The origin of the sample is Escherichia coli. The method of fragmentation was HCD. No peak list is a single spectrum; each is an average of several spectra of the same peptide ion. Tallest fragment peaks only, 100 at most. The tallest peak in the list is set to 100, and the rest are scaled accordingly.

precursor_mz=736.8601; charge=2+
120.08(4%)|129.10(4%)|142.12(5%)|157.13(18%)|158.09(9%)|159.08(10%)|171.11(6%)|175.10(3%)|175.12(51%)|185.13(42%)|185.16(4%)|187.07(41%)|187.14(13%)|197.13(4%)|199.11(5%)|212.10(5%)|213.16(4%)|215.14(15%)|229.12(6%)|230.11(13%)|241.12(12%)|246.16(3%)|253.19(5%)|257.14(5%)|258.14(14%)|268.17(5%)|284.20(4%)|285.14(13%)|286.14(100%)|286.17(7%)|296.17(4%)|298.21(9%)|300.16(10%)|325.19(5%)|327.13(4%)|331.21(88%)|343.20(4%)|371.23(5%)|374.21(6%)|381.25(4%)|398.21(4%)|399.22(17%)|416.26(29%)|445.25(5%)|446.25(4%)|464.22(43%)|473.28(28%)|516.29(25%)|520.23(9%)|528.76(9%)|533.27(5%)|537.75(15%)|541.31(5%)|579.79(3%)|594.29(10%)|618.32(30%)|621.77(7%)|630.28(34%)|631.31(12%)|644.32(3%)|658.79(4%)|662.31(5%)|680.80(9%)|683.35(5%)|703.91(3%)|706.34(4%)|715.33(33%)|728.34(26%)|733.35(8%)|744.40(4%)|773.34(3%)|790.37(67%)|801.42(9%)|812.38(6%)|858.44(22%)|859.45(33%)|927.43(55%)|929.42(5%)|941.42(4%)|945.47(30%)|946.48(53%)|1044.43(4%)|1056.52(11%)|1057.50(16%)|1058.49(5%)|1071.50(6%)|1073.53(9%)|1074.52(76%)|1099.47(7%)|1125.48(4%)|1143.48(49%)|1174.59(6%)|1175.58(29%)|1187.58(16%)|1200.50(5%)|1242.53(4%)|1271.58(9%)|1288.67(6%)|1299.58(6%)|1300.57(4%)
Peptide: DAVIFHGDSDQLR
Estimated probability: 99%
PTMs: none
Formula: C63H97N19O22
Calculated mass: 1471.7056 Da
Species: Escherichia coli
Interpreted peaks: 120.08 imm. F, 158.09 y1-NH3, 159.08 a2, 171.11 int. AV, 175.12 y1, 185.16 int. VI-CO, 187.07 b2, 213.16 int. VI, 257.14 int. FH-CO, 258.14 a3, 284.20 int. AVI, 285.14 int. FH, 286.14 b3, 371.23 a4, 399.22 b4, 416.26 y3, 464.22 y8²⁺, 520.23 b10-H2O²⁺, 537.75 y9²⁺, 594.29 y10²⁺, 618.32 y5, 683.35 b6, 715.33 y6-H2O, 733.35 y6, 773.34 y7-NH3, 790.37 y7, 927.43 y8, 1187.58 y10